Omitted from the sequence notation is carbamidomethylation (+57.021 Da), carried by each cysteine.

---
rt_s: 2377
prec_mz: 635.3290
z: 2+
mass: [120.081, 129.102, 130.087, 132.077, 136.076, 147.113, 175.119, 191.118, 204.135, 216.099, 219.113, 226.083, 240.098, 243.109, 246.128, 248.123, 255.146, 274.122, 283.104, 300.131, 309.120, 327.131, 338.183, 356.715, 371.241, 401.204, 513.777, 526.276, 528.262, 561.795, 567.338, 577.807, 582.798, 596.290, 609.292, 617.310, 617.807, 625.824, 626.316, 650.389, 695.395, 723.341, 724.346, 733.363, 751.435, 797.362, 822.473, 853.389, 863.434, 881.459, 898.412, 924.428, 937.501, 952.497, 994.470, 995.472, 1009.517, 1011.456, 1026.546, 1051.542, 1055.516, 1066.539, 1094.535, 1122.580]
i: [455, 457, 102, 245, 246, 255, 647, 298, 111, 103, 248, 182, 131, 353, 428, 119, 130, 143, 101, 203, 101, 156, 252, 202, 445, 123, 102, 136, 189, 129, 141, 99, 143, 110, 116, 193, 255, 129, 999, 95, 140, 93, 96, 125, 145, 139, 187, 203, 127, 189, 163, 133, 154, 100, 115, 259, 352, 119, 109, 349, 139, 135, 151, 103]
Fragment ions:
y1 +K: 147.113
y5: 650.389
y6 +T: 751.435
y7 +A: 822.473
y8 +D: 937.501
y9 +N: 1051.542
y9++: 526.276
y10 +A: 1122.580
y10++: 561.795
b2 +FA: 219.113
y1-H2O: 129.102
y1-NH3: 130.087
a2: 191.118
imm F: 120.081
Best hit: FANDATFDIKK
Posterior probability: 99%
Modified residues: none
Share of listed intensity explained: 24%
Bonds covered: 7 of 10
Source protein: Pyruvate dehydrogenase E1 component subunit alpha (Pdha1, G3H5K6)
Protein's organism: Cricetulus griseus
Order taken from the database: F7-K10

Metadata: The sample material stems from Cricetulus griseus. A non-antibody-producing CHO-K1GS cell line was grown in shake flasks to compare the proteome of exponential and stationary growth phases. Cells were harvested at 96 h (exponential, n = 4 flasks) and at 168 h (stationary, n = 4 flasks) after seeding. Recorded for this sample: strain: CHO-K1GS (non-antibody producing); material: cell pellet; medium: CD FortiCHO with 4 mM L-glutamine; treatment: cycloheximide before harvest; dose: 100 µg/ml for 5 min; time: 96 h (exponential phase). The peptides come from proteins digested with trypsin. The instrument in this experiment was Orbitrap Eclipse; ions were fragmented by HCD.